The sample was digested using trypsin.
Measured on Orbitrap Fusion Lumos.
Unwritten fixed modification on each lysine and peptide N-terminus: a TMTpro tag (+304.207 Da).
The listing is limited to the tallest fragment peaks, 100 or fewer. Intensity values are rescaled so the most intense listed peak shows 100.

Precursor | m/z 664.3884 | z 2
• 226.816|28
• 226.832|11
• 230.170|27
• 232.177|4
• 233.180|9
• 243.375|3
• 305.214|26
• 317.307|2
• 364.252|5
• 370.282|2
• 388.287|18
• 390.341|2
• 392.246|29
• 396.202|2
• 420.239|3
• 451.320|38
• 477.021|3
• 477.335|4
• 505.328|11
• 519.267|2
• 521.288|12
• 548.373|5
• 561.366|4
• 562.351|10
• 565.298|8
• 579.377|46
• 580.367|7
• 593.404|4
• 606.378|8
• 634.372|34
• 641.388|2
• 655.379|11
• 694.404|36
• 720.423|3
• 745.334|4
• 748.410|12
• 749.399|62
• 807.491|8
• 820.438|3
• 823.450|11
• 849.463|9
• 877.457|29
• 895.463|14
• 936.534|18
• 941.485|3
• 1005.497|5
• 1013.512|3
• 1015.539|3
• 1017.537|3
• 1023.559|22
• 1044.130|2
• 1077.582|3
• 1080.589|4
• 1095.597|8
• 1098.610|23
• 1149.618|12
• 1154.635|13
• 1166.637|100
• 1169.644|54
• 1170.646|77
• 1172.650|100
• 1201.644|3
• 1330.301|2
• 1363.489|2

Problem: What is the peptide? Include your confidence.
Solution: SLQ[Deamidated]DAGK (0.99)

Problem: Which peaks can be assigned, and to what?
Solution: 749.40 b4; 579.38 y3; 451.32 y1; 694.40 y4; 634.37 b3; 877.46 b6; 392.25 b1; 305.21 intact tag; 936.53 y6; 505.33 b2; 823.45 y5; 655.38 parent-18^2; 562.35 y3-17; 849.46 a6; 606.38 a3; 364.25 a1; 561.37 y3-18; 477.34 a2; 820.44 b5